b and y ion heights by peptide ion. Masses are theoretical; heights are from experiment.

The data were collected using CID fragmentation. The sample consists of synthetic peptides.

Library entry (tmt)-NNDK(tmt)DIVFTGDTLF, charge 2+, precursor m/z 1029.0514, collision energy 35
m/z 344.213, intensity 1, label b1
m/z 458.256, intensity 1, label b2
m/z 573.283, intensity 18, label b3
m/z 629.364, intensity 20, label b7(2+)
m/z 702.898, intensity 18, label b8(2+)
m/z 753.422, intensity 13, label b9(2+)
m/z 781.933, intensity 7, label b10(2+)
m/z 800.383, intensity 3, label y7
m/z 839.446, intensity 100, label b11(2+)
m/z 889.970, intensity 51, label b12(2+)
m/z 899.451, intensity 1, label y8
m/z 930.541, intensity 3, label b4
m/z 946.512, intensity 52, label b13(2+)
m/z 1012.535, intensity 4, label y9
m/z 1045.568, intensity 16, label b5
m/z 1158.652, intensity 7, label b6
m/z 1257.720, intensity 15, label b7
m/z 1404.789, intensity 7, label b8
m/z 1484.820, intensity 9, label y11
m/z 1505.836, intensity 1, label b9

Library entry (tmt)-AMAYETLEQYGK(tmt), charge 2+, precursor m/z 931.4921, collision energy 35
m/z 301.207, intensity 27, label b1
m/z 376.276, intensity 25, label y1
m/z 432.248, intensity 52, label b2
m/z 433.297, intensity 60, label y2
m/z 503.285, intensity 62, label b3
m/z 534.300, intensity 2, label y7(2+)
m/z 596.361, intensity 64, label y3
m/z 598.822, intensity 4, label y8(2+)
m/z 666.348, intensity 51, label b4
m/z 724.419, intensity 66, label y4
m/z 795.391, intensity 89, label b5
m/z 853.462, intensity 100, label y5
m/z 896.439, intensity 51, label b6
m/z 966.546, intensity 42, label y6
m/z 1009.523, intensity 37, label b7
m/z 1067.593, intensity 76, label y7
m/z 1138.565, intensity 69, label b8
m/z 1196.636, intensity 51, label y8
m/z 1266.624, intensity 37, label b9
m/z 1359.699, intensity 47, label y9
m/z 1429.687, intensity 19, label b10
m/z 1430.736, intensity 50, label y10
m/z 1486.708, intensity 14, label b11
m/z 1561.777, intensity 21, label y11

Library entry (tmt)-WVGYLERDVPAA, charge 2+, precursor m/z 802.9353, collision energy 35
m/z 258.145, intensity 5, label y3
m/z 357.213, intensity 1, label y4
m/z 416.250, intensity 16, label b1
m/z 472.240, intensity 1, label y5
m/z 515.318, intensity 11, label b2
m/z 517.269, intensity 1, label y9(2+)
m/z 567.319, intensity 7, label b7(2+)
m/z 572.339, intensity 6, label b3
m/z 595.314, intensity 2, label y11(2+)
m/z 624.832, intensity 100, label b8(2+)
m/z 628.341, intensity 12, label y6
m/z 674.367, intensity 29, label b9(2+)
m/z 722.893, intensity 13, label b10(2+)
m/z 735.403, intensity 13, label b4
m/z 757.384, intensity 6, label y7
m/z 758.411, intensity 25, label b11(2+)
m/z 848.487, intensity 6, label b5
m/z 870.468, intensity 5, label y8
m/z 977.529, intensity 10, label b6
m/z 1033.531, intensity 4, label y9
m/z 1090.553, intensity 25, label y10
m/z 1189.621, intensity 18, label y11
m/z 1248.657, intensity 5, label b8
m/z 1347.726, intensity 10, label b9

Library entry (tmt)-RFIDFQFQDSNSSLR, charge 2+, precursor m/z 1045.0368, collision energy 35
m/z 386.271, intensity 3, label b1
m/z 462.267, intensity 1, label y4
m/z 527.252, intensity 1, label y9(2+)
m/z 533.340, intensity 1, label b2
m/z 576.310, intensity 2, label y5
m/z 646.424, intensity 8, label b3
m/z 656.356, intensity 5, label b8(2+)
m/z 663.342, intensity 57, label y6
m/z 664.815, intensity 12, label y11(2+)
m/z 713.869, intensity 4, label b9(2+)
m/z 761.451, intensity 83, label b4
m/z 778.369, intensity 4, label y7
m/z 814.407, intensity 2, label b11(2+)
m/z 852.405, intensity 1, label y14(2+)
m/z 857.923, intensity 3, label b12(2+)
m/z 901.439, intensity 4, label b13(2+)
m/z 906.428, intensity 2, label y8
m/z 908.519, intensity 3, label b5
m/z 957.981, intensity 7, label b14(2+)
m/z 1053.496, intensity 2, label y9
m/z 1181.555, intensity 2, label y10
m/z 1183.646, intensity 1, label b7
m/z 1311.705, intensity 9, label b8
m/z 1328.623, intensity 100, label y11
m/z 1426.732, intensity 66, label b9
m/z 1443.650, intensity 6, label y12
m/z 1513.764, intensity 1, label b10
m/z 1556.734, intensity 1, label y13
m/z 1627.807, intensity 2, label b11
m/z 1703.802, intensity 7, label y14
m/z 1714.839, intensity 2, label b12
m/z 1914.955, intensity 6, label b14

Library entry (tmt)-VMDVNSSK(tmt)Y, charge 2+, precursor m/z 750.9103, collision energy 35
m/z 329.239, intensity 20, label b1
m/z 460.279, intensity 12, label b2
m/z 539.339, intensity 9, label y2
m/z 575.306, intensity 100, label b3
m/z 626.371, intensity 10, label y3
m/z 660.373, intensity 34, label b8(2+)
m/z 674.374, intensity 15, label b4
m/z 713.403, intensity 14, label y4
m/z 788.417, intensity 10, label b5
m/z 827.446, intensity 24, label y5
m/z 875.449, intensity 6, label b6
m/z 926.514, intensity 83, label y6
m/z 962.481, intensity 4, label b7
m/z 1041.541, intensity 20, label y7
m/z 1172.582, intensity 37, label y8

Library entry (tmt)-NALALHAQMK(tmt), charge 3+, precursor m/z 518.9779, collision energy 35
m/z 344.213, intensity 2, label b1
m/z 353.710, intensity 2, label y4(2+)
m/z 376.276, intensity 27, label y1
m/z 415.250, intensity 3, label b2
m/z 422.239, intensity 25, label y5(2+)
m/z 425.261, intensity 100, label b6(2+)
m/z 460.779, intensity 49, label b7(2+)
m/z 478.781, intensity 3, label y6(2+)
m/z 507.316, intensity 42, label y2
m/z 524.809, intensity 16, label b8(2+)
m/z 528.334, intensity 4, label b3
m/z 590.329, intensity 10, label b9(2+)
m/z 599.371, intensity 25, label b4
m/z 606.360, intensity 2, label y9(2+)
m/z 635.375, intensity 56, label y3
m/z 706.412, intensity 58, label y4
m/z 712.456, intensity 77, label b5
m/z 843.471, intensity 4, label y5
m/z 849.514, intensity 4, label b6

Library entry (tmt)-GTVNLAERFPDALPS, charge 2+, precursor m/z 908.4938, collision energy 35
m/z 287.192, intensity 1, label b1
m/z 316.187, intensity 2, label y3
m/z 388.239, intensity 3, label b2
m/z 487.308, intensity 3, label b3
m/z 502.251, intensity 2, label y5
m/z 516.261, intensity 7, label y9(2+)
m/z 535.811, intensity 10, label b8(2+)
m/z 599.304, intensity 1, label y6
m/z 601.351, intensity 5, label b4
m/z 608.322, intensity 1, label y11(2+)
m/z 609.346, intensity 2, label b9(2+)
m/z 657.872, intensity 2, label b10(2+)
m/z 714.435, intensity 7, label b5
m/z 714.878, intensity 50, label y13(2+)
m/z 746.372, intensity 4, label y7
m/z 750.904, intensity 27, label b12(2+)
m/z 765.402, intensity 2, label y14(2+)
m/z 785.472, intensity 10, label b6
m/z 807.446, intensity 68, label b13(2+)
m/z 855.972, intensity 100, label b14(2+)
m/z 914.514, intensity 3, label b7
m/z 1031.516, intensity 2, label y9
m/z 1070.616, intensity 8, label b8
m/z 1102.553, intensity 4, label y10
m/z 1215.637, intensity 3, label y11
m/z 1217.684, intensity 3, label b9
m/z 1329.680, intensity 2, label y12
m/z 1428.748, intensity 1, label y13
m/z 1429.764, intensity 3, label b11
m/z 1500.801, intensity 2, label b12
m/z 1613.885, intensity 6, label b13

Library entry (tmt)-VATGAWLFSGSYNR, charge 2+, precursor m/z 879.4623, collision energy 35
m/z 289.162, intensity 1, label y2
m/z 329.239, intensity 40, label b1
m/z 400.276, intensity 36, label b2
m/z 452.225, intensity 4, label y3
m/z 472.235, intensity 1, label y8(2+)
m/z 501.323, intensity 22, label b3
m/z 539.257, intensity 5, label y4
m/z 558.345, intensity 29, label b4
m/z 596.279, intensity 14, label y5
m/z 600.793, intensity 3, label y10(2+)
m/z 629.382, intensity 60, label b5
m/z 683.311, intensity 29, label y6
m/z 715.347, intensity 1, label y13(2+)
m/z 815.461, intensity 63, label b6
m/z 830.379, intensity 52, label y7
m/z 928.545, intensity 60, label b7
m/z 943.463, intensity 43, label y8
m/z 1075.614, intensity 35, label b8
m/z 1129.542, intensity 47, label y9
m/z 1162.646, intensity 14, label b9
m/z 1200.580, intensity 20, label y10
m/z 1219.667, intensity 5, label b10
m/z 1257.601, intensity 50, label y11
m/z 1306.699, intensity 10, label b11
m/z 1358.649, intensity 49, label y12
m/z 1429.686, intensity 100, label y13
m/z 1469.763, intensity 4, label b12
m/z 1583.806, intensity 13, label b13

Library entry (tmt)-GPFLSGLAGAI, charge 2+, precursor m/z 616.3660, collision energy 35
m/z 331.198, intensity 33, label y4
m/z 501.303, intensity 67, label y6
m/z 531.313, intensity 67, label b3
m/z 588.335, intensity 100, label y7
m/z 644.397, intensity 100, label b4
m/z 901.534, intensity 67, label b7
m/z 972.572, intensity 100, label b8
m/z 1029.593, intensity 33, label b9

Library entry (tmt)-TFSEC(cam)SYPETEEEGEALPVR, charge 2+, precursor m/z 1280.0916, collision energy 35
m/z 371.240, intensity 3, label y3
m/z 478.286, intensity 7, label b2
m/z 484.324, intensity 4, label y4
m/z 555.361, intensity 15, label y5
m/z 565.318, intensity 7, label b3
m/z 684.404, intensity 2, label y6
m/z 694.361, intensity 21, label b4
m/z 741.425, intensity 25, label y7
m/z 853.399, intensity 2, label y15(2+)
m/z 854.392, intensity 19, label b5
m/z 870.468, intensity 18, label y8
m/z 941.424, intensity 37, label b6
m/z 999.511, intensity 22, label y9
m/z 1041.452, intensity 1, label y18(2+)
m/z 1104.487, intensity 64, label b7
m/z 1128.553, intensity 7, label y10
m/z 1201.540, intensity 6, label b8
m/z 1229.601, intensity 25, label y11
m/z 1330.582, intensity 13, label b9
m/z 1358.643, intensity 6, label y12
m/z 1431.630, intensity 2, label b10
m/z 1455.696, intensity 100, label y13
m/z 1560.673, intensity 8, label b11
m/z 1618.760, intensity 17, label y14
m/z 1689.715, intensity 8, label b12
m/z 1705.792, intensity 10, label y15
m/z 1818.758, intensity 8, label b13
m/z 1865.822, intensity 12, label y16
m/z 1994.865, intensity 4, label y17

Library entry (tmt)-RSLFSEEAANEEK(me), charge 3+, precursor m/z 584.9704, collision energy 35
m/z 237.155, intensity 1, label b2(2+)
m/z 290.171, intensity 23, label y2
m/z 338.169, intensity 3, label y6(2+)
m/z 367.232, intensity 3, label b4(2+)
m/z 386.271, intensity 4, label b1
m/z 402.690, intensity 2, label y7(2+)
m/z 410.748, intensity 3, label b5(2+)
m/z 419.214, intensity 3, label y3
m/z 467.212, intensity 3, label y8(2+)
m/z 473.303, intensity 5, label b2
m/z 475.269, intensity 11, label b6(2+)
m/z 533.257, intensity 6, label y4
m/z 539.790, intensity 17, label b7(2+)
m/z 575.309, intensity 12, label b8(2+)
m/z 604.294, intensity 6, label y5
m/z 610.827, intensity 10, label b9(2+)
m/z 640.804, intensity 2, label y11(2+)
m/z 667.849, intensity 12, label b10(2+)
m/z 675.331, intensity 12, label y6
m/z 732.370, intensity 100, label b11(2+)
m/z 733.456, intensity 26, label b4
m/z 796.891, intensity 23, label b12(2+)
m/z 804.373, intensity 9, label y7
m/z 820.488, intensity 2, label b5
m/z 933.416, intensity 2, label y8
m/z 949.530, intensity 2, label b6
m/z 1020.448, intensity 2, label y9
m/z 1078.573, intensity 1, label b7

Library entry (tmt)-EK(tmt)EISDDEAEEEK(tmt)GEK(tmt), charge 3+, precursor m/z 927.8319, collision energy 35
m/z 359.213, intensity 6, label b1
m/z 376.276, intensity 31, label y1
m/z 423.260, intensity 4, label b3(2+)
m/z 460.302, intensity 27, label y4(2+)
m/z 479.802, intensity 2, label b4(2+)
m/z 505.318, intensity 4, label y2
m/z 524.824, intensity 22, label y5(2+)
m/z 562.340, intensity 24, label y3
m/z 580.832, intensity 22, label b6(2+)
m/z 589.345, intensity 18, label y6(2+)
m/z 638.345, intensity 33, label b7(2+)
m/z 653.866, intensity 12, label y7(2+)
m/z 689.385, intensity 43, label y8(2+)
m/z 702.867, intensity 14, label b8(2+)
m/z 716.471, intensity 10, label b2
m/z 738.385, intensity 10, label b9(2+)
m/z 753.906, intensity 84, label y9(2+)
m/z 802.906, intensity 27, label b10(2+)
m/z 811.420, intensity 100, label y10(2+)
m/z 845.513, intensity 25, label b3
m/z 867.428, intensity 8, label b11(2+)
m/z 868.933, intensity 16, label y11(2+)
m/z 912.449, intensity 14, label y12(2+)
m/z 919.598, intensity 6, label y4
m/z 931.949, intensity 4, label b12(2+)
m/z 958.597, intensity 12, label b4
m/z 968.991, intensity 20, label y13(2+)
m/z 1033.512, intensity 8, label y14(2+)
m/z 1045.629, intensity 6, label b5
m/z 1048.640, intensity 12, label y5
m/z 1110.578, intensity 39, label b13(2+)
m/z 1139.089, intensity 10, label b14(2+)
m/z 1160.656, intensity 63, label b6
m/z 1177.683, intensity 10, label y6
m/z 1203.610, intensity 47, label b15(2+)
m/z 1212.141, intensity 24, label y15(2+)
m/z 1275.683, intensity 59, label b7
m/z 1306.725, intensity 14, label y7
m/z 1377.763, intensity 4, label y8
m/z 1404.726, intensity 10, label b8
m/z 1475.763, intensity 4, label b9
m/z 1506.805, intensity 10, label y9
m/z 1604.806, intensity 12, label b10
m/z 1621.832, intensity 8, label y10
m/z 1733.848, intensity 8, label b11
m/z 1862.891, intensity 6, label b12